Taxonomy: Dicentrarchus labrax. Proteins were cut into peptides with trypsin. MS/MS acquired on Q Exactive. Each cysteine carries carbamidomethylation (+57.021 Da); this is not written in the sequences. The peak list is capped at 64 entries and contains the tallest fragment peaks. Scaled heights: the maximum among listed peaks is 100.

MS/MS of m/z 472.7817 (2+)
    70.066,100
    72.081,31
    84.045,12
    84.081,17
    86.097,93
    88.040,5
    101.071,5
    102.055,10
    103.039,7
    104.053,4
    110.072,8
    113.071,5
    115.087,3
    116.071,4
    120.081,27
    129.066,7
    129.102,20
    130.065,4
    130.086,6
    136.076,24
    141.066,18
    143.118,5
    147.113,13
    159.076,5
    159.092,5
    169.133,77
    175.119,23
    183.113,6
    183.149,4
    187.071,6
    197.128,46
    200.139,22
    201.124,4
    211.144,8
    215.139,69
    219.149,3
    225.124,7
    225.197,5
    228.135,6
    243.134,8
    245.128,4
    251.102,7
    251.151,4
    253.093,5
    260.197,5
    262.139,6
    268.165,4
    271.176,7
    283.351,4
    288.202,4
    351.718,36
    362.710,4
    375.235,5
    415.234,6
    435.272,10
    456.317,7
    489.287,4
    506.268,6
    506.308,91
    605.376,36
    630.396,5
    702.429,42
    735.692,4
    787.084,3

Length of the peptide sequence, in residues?
8 residues.

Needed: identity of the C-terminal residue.
R = arginine.

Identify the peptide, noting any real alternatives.
* ELPVAFIR | very strong

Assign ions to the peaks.
* 70.066 = imm. P
* 86.097 = imm. L/I
* 506.308 = y4
* 169.133 = int PV-CO
* 215.139 = a2
* 197.128 = int PV
* 702.429 = y6
* 351.718 = y6++
* 605.376 = y5
* 72.081 = imm. V
* 120.081 = imm. F
* 175.119 = y1
* 84.045 = imm. E-H2O
* 102.055 = a1
* 435.272 = y3
* 243.134 = b2
* 211.144 = int LP
* 271.176 = y2-NH3
* 225.124 = b2-H2O
* 415.234 = int PVAF
* 288.202 = y2
* 183.149 = int LP-CO
* 268.165 = int PVA

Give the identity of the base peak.
mz=70.066; ion=imm. P; description=the immonium ion of proline

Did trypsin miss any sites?
There are none.